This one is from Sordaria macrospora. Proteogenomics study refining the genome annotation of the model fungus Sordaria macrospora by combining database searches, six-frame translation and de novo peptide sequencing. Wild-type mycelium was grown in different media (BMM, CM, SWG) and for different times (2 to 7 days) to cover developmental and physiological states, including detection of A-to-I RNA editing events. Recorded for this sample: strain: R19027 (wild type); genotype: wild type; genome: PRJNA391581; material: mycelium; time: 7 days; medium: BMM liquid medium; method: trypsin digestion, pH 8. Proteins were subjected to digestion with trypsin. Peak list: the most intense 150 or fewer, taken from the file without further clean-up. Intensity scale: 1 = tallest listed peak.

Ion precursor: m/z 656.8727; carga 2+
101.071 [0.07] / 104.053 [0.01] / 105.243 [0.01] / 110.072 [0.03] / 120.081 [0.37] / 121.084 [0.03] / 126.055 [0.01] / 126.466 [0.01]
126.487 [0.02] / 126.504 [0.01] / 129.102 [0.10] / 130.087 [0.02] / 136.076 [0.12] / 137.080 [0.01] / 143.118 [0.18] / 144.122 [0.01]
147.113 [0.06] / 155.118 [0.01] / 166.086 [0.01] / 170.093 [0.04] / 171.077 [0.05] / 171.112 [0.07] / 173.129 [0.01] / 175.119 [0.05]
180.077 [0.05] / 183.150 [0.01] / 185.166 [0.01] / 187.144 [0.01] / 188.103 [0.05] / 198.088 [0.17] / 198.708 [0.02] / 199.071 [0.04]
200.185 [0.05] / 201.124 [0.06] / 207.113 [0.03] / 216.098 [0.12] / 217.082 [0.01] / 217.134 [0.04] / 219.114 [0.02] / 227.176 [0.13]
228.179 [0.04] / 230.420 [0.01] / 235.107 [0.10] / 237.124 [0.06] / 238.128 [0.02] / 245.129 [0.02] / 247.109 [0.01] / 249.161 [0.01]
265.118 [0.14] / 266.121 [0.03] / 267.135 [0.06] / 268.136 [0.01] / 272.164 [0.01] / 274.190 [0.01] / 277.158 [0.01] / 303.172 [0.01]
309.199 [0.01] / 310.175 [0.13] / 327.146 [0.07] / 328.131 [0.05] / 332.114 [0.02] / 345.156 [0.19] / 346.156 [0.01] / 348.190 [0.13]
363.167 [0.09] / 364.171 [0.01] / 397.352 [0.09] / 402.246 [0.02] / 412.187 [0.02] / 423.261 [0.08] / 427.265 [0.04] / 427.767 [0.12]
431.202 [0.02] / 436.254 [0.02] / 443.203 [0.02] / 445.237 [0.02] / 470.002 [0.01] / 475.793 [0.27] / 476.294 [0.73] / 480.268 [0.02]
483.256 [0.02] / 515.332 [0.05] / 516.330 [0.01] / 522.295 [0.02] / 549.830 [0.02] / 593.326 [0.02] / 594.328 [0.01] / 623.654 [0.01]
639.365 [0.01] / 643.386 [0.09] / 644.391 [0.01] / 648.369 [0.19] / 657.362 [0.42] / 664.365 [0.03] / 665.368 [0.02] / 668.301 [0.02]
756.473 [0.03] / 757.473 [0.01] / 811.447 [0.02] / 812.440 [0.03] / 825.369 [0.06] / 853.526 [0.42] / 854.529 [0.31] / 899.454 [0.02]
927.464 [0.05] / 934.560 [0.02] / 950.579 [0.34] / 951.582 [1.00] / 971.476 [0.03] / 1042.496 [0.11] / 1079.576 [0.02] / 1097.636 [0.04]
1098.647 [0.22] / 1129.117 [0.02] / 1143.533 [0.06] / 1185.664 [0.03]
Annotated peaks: {"175.119": "y1 +R", "274.190": "y2 +V", "402.246": "y3 +Q", "515.332": "y4 +L", "643.386": "y5 +Q", "756.473": "y6 +L", "853.526": "y7 +P", "427.265": "y7^2", "950.579": "y8 +P", "475.793": "y8^2", "1097.636": "y9 +F", "216.098": "b2 +QS", "363.167": "b3 +F", "198.088": "b2-H2O", "199.071": "b2-NH3", "345.156": "b3-H2O", "101.071": "a1", "188.103": "a2", "436.254": "internal PPLQ", "120.081": "immonium F", "121.084": "immonium F 13C", "346.156": "b3-H2O 13C", "364.171": "b3 13C", "516.330": "y4 13C", "644.391": "y5 13C", "757.473": "y6 13C", "854.529": "y7 13C"}
Plausible peptides:
1. QSFPPLQLQVR	almost certain, 99%
Chemical formula: C60H97N17O16
Error: +0.7 ppm
Matched intensity: 33%
Backbone bonds with an ion: 9 of 10
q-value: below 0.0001
Source protein: HECT-type E3 ubiquitin transferase (SMACR_06263, A0A8S8ZDN5)
Taxon: Sordaria macrospora
Residues the ladder does not order: Q1-S2